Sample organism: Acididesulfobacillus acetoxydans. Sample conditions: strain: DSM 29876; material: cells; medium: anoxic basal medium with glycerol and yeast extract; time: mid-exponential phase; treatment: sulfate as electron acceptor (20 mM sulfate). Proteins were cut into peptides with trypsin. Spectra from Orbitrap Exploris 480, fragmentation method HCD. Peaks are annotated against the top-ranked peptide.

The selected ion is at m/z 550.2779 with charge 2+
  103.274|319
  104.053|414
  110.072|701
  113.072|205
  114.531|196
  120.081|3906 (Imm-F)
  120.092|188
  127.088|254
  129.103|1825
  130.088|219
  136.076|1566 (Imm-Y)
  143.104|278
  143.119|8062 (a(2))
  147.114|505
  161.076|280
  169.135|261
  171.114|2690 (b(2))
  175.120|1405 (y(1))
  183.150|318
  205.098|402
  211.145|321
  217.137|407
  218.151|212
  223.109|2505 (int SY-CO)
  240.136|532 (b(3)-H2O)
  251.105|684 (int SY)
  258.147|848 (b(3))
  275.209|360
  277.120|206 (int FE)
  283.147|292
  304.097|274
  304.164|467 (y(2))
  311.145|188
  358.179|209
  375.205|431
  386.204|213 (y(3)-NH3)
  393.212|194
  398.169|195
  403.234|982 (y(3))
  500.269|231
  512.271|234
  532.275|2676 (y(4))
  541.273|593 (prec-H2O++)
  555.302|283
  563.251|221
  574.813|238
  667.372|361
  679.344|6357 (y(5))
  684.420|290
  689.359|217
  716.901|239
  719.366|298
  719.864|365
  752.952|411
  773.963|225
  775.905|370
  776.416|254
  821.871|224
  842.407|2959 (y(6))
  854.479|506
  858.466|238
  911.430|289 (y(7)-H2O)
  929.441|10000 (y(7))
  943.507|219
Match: GISYFEVER [firm]
PTMs: none | Mass error: +6.1 ppm | Backbone bonds with an ion: 7 of 8 | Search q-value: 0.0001 | Residues whose order the peaks leave open: G1-I2